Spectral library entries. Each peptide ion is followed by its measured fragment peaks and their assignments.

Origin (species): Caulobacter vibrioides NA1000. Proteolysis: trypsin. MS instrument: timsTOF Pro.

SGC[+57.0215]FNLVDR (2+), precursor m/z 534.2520
    [217.095, 39]
    [238.080, 50]
    [245.112, 44]
    [277.094, 41] = a3
    [280.110, 66]
    [290.145, 48] = y2
    [301.157, 65]
    [305.092, 104] = b3
    [305.156, 36]
    [353.218, 40]
    [375.203, 44] = int. FNL
    [380.703, 42]
    [389.217, 294] = y3
    [408.687, 44]
    [422.151, 86] = int. C[+57.0215]FN
    [423.731, 38]
    [456.256, 38]
    [467.257, 34]
    [482.228, 40] = y8-NH3^2
    [502.297, 386] = y4
    [503.313, 49]
    [512.285, 44]
    [549.172, 38] = b5-NH3
    [550.178, 52]
    [550.315, 38]
    [582.289, 58]
    [599.307, 77]
    [599.313, 78] = y5-NH3
    [616.346, 460] = y5
    [621.313, 32]
    [627.313, 109]
    [694.425, 36]
    [746.386, 39] = y6-NH3
    [763.410, 999] = y6
    [763.441, 47]
    [774.384, 64]
    [835.393, 396]
    [923.442, 115] = y7
    [923.445, 156]
    [980.469, 92] = y8
P(correct): 99%

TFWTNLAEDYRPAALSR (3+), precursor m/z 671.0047
    [221.128, 208] = a2
    [309.120, 27]
    [312.153, 36]
    [385.151, 29]
    [436.204, 43]
    [536.256, 44] = b4
    [563.332, 23]
    [566.260, 29]
    [567.618, 37]
    [585.291, 31]
    [587.269, 37]
    [589.302, 36] = y10^2
    [614.367, 125] = y6
    [615.246, 24]
    [632.281, 37] = b5-H2O
    [681.361, 123] = y12^2
    [730.883, 24]
    [738.385, 251] = y13^2
    [739.900, 24]
    [767.391, 30]
    [793.391, 40]
    [813.386, 66]
    [883.493, 28]
    [906.470, 23]
    [911.422, 24]
    [916.509, 47] = y8-NH3
    [933.526, 273] = y8
    [955.983, 31]
    [1011.475, 27]
    [1035.517, 26]
    [1232.611, 31]
    [1248.635, 362] = y11
    [1362.721, 137]
    [1475.760, 346] = y13
    [1486.714, 45]
    [1558.781, 61]
    [1576.810, 999] = y14
    [1744.867, 195] = y15-H2O
    [1762.889, 876] = y15
    [1864.928, 63]
P(correct): 99%

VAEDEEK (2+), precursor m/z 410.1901
    [227.065, 34]
    [241.077, 33]
    [258.138, 30]
    [276.153, 40] = y2
    [276.165, 605]
    [311.160, 38]
    [316.109, 58]
    [350.061, 26]
    [358.110, 27]
    [359.375, 26]
    [360.193, 39]
    [370.212, 31]
    [371.243, 29]
    [373.184, 31]
    [374.123, 51]
    [387.191, 125] = y3-H2O
    [391.194, 119]
    [443.148, 45]
    [445.155, 59]
    [447.132, 32]
    [497.285, 85]
    [500.280, 29]
    [506.222, 245]
    [520.229, 196] = y4
    [544.192, 27]
    [572.275, 32]
    [603.235, 91]
    [604.221, 100]
    [621.228, 35]
    [621.246, 999]
    [621.268, 45]
    [624.247, 34]
    [631.228, 54]
    [631.259, 55] = y5-H2O
    [649.260, 90] = y5
    [702.263, 30]
    [702.286, 34] = y6-H2O
    [718.297, 290]
    [720.310, 207] = y6
    [761.378, 26]
P(correct): 98%

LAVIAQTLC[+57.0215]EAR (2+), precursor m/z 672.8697
    [213.087, 83]
    [272.157, 101]
    [284.194, 206] = b3
    [284.203, 100]
    [337.146, 83]
    [341.185, 112]
    [355.236, 83] = int. AVIA
    [358.167, 107] = y3-NH3
    [369.274, 97]
    [397.278, 267] = b4
    [436.222, 81]
    [495.290, 86]
    [509.312, 98]
    [513.305, 98]
    [520.336, 83]
    [523.266, 83]
    [531.773, 114]
    [535.230, 385] = y4
    [571.345, 149]
    [576.311, 100]
    [579.751, 184]
    [580.808, 127] = y10^2
    [612.769, 81]
    [617.267, 169]
    [636.244, 87]
    [636.815, 81]
    [637.802, 101]
    [648.310, 385] = y5
    [652.301, 88]
    [658.810, 250]
    [749.361, 609] = y6
    [841.399, 166]
    [877.418, 752] = y7
    [879.395, 114]
    [948.411, 144]
    [948.457, 728] = y8
    [950.458, 119]
    [1061.536, 434] = y9
    [1074.392, 83]
    [1344.614, 999]
P(correct): 99%